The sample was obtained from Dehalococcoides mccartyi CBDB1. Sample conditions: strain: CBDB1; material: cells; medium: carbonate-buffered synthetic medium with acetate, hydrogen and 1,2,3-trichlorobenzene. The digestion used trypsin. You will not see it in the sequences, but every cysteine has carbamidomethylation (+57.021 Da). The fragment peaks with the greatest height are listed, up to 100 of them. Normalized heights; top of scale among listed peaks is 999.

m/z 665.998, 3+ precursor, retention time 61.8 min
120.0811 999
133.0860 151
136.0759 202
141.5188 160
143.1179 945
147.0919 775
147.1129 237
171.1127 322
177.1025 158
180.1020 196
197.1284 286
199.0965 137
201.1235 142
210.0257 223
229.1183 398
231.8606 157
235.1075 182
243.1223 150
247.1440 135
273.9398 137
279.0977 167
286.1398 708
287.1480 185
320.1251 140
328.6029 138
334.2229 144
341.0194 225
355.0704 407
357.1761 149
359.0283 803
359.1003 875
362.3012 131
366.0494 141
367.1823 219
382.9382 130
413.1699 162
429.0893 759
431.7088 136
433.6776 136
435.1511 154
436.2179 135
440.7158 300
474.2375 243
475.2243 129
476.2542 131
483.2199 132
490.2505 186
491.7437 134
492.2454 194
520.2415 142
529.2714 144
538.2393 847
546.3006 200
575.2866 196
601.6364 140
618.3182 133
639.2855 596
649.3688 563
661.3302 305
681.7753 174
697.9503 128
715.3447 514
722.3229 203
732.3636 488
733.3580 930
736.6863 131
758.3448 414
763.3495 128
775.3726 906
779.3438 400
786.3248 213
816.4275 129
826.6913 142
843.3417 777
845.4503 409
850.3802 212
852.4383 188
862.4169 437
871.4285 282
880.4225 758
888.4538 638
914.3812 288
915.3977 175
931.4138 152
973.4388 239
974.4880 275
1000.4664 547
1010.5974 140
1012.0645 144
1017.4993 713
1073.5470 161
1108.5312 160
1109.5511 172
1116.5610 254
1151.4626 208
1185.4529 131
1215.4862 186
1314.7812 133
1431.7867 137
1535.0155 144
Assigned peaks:
147.1129	y1 +K
546.3006	y4 +NNK(carb)
661.3302	y5 +D
775.3726	y6 +N
888.4538	y7 +I
1017.4993	y8 +E
1116.5610	y9 +V
733.3580	b8
880.4225	b9 +F
1108.5312	b11 +VE
529.2714	y4-NH3
758.3448	y6-NH3
871.4285	y7-NH3
436.2179	y7-NH3++
1000.4664	y8-NH3
197.1284	b2-CH4SO
715.3447	b8-H2O
816.4275	b9-CH4SO
862.4169	b9-H2O
357.1761	internal-EIN
120.0811	imm(F)
Sequence: LM(ox)GASTVGFVEINDNNK(carb)K
Match probability: 35%
Neutral mass: 1994.972 Da